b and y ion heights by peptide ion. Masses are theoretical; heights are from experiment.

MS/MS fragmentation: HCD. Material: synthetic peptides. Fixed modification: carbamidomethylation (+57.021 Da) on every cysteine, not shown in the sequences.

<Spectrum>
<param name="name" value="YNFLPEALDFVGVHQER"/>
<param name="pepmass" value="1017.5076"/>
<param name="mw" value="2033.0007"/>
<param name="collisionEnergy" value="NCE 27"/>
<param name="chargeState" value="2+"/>
<mz>175.119 278.114 304.162 425.182 432.220 538.266 569.279 600.312 635.319 635.831 668.347 700.352 725.369 748.878 764.361 805.420 824.437 835.398 878.954 930.452 935.976 948.483 971.506 1063.510 1086.533 1199.617 1210.578 1270.654 1309.646 1366.668 1399.696 1465.736 1496.749 1602.795 1609.833 1730.854 1756.902 1859.896</mz>
<height>30 569 24 999 58 136 169 4 6 17 32 9 219 620 11 135 82 27 58 4 13 14 156 15 156 108 10 85 15 4 38 7 914 9 30 3 10 7</height>
<ion>"y1" "b2" "y2" "b3" "y3" "b4" "y4" "y10++" "b5" "y11++" "y5" "y12++" "y6" "y13++" "b6" "y14++" "y7" "b7" "y15++" "b16++" "y16++" "b8" "y8" "b9" "y9" "y10" "b10" "y11" "b11" "b12" "y12" "b13" "y13" "b14" "y14" "b15" "y15" "b16"</ion>
</Spectrum>

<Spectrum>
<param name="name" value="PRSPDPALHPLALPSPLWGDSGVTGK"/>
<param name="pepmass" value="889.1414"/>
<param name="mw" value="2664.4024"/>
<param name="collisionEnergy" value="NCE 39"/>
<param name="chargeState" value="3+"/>
<mz>147.113 204.134 254.161 277.140 305.182 325.666 341.193 361.185 404.250 417.727 461.272 486.257 534.783 548.304 553.273 558.788 591.325 626.844 650.326 663.331 683.385 720.352 721.363 775.428 834.447 880.496 906.432 971.506 1019.516 1116.568 1181.643 1203.600 1252.680 1300.653 1365.764 1413.737</mz>
<height>83 128 90 11 233 41 41 62 32 37 56 365 119 172 999 15 204 212 14 51 67 173 221 29 590 31 127 281 19 124 15 25 25 122 22 16</height>
<ion>"y1" "y2" "b2" "b5++" "y3" "b6++" "b3" "b7++" "y4" "b8++" "y5" "b9++" "b10++" "y6" "b5" "y11++" "b11++" "b12++" "b6" "y7" "b13++" "y8" "b7" "b15++" "b8" "b17++" "y9" "b9" "y10" "y11" "b11" "y12" "b12" "y13" "b13" "y14"</ion>
</Spectrum>

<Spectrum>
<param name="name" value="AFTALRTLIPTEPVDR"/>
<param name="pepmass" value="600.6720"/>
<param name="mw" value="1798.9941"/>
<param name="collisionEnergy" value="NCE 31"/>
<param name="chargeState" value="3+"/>
<mz>175.119 219.113 243.637 407.209 463.751 486.267 615.310 705.409 716.357 761.430 791.452 813.410 874.515 987.599</mz>
<height>176 138 42 673 47 473 162 67 292 139 398 999 500 463</height>
<ion>"y1" "b2" "y4++" "y7++" "y8++" "y4" "y5" "y12++" "y6" "b7" "y14++" "y7" "b8" "b9"</ion>
</Spectrum>

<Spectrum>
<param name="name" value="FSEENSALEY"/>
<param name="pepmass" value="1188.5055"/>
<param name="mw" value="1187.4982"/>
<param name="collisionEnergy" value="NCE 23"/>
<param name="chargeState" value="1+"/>
<mz>235.108 364.150 493.193 607.236 694.268 696.320 765.305 878.389 954.405 1007.432</mz>
<height>14 27 72 204 217 131 516 784 66 999</height>
<ion>"b2" "b3" "b4" "b5" "b6" "y6" "b7" "b8" "y8" "b9"</ion>
</Spectrum>

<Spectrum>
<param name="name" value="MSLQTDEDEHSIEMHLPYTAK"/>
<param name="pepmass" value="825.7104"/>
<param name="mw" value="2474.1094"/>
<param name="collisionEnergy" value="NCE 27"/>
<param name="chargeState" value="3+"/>
<mz>147.113 219.080 319.198 332.164 460.222 579.314 645.332 692.398 713.861 778.382 900.417 957.931 1008.454 1072.484 1129.026 1172.542</mz>
<height>72 177 44 56 80 263 58 70 44 85 162 249 999 299 215 212</height>
<ion>"y1" "b2" "y3" "b3" "b4" "y5" "y11++" "y6" "y12++" "y13++" "y15++" "y16++" "y17++" "y18++" "y19++" "y20++"</ion>
</Spectrum>

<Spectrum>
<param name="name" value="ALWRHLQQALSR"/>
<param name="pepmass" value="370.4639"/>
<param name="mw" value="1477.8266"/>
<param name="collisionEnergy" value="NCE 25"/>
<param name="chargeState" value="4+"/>
<mz>175.119 185.128 188.121 262.151 332.688 375.235 389.230 432.242 446.272 453.259 469.937 517.288 552.807 664.368 777.452 905.510</mz>
<height>188 58 14 999 17 789 52 42 116 614 14 770 257 105 125 60</height>
<ion>"y1" "b2" "y3++" "y2" "b5++" "y3" "b6++" "y10+++" "y4" "b7++" "y11+++" "b8++" "b9++" "b5" "b6" "b7"</ion>
</Spectrum>